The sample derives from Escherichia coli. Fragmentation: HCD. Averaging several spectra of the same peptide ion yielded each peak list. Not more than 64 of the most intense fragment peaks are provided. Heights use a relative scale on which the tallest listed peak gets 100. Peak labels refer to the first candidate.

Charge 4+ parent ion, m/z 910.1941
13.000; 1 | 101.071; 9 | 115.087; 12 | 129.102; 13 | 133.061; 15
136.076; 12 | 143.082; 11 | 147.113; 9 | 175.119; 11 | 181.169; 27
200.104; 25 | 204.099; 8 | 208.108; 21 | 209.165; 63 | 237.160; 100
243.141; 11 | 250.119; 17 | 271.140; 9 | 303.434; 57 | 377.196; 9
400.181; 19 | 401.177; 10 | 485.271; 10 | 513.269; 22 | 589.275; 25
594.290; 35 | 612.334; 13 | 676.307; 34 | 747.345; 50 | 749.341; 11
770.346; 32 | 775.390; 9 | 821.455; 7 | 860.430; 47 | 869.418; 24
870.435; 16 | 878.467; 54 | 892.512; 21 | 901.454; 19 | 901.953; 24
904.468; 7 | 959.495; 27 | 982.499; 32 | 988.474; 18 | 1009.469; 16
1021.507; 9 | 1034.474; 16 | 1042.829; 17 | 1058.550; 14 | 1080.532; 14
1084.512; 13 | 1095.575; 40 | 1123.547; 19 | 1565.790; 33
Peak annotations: 175.12 y1 +R; 377.20 y3 +AM; 589.28 y5 +PD; 676.31 y6 +S; 747.35 y7 +A; 860.43 y8 +I; 959.50 y9 +V; 1009.47 y27+++; 143.08 b2 +AA; 200.10 b3 +G; 271.14 b4 +A; 400.18 b5 +E; 513.27 b6 +L; 612.33 b7 +V; 115.09 a2; 243.14 a4; 485.27 a6; 101.07 immonium Q; 401.18 b5 iso1
Likeliest peptide: AAGAELVGM(+15.99)EDLAEQIKKGEM(+15.99)NFDVVIASPDAMR
Certainty: very likely, 90%
Formula: C154H253N41O54S3
Matched intensity: 31%
Backbone bonds with an ion: 13 of 33
Residues the ladder does not order: G8-V25, P30-D31, A32-M33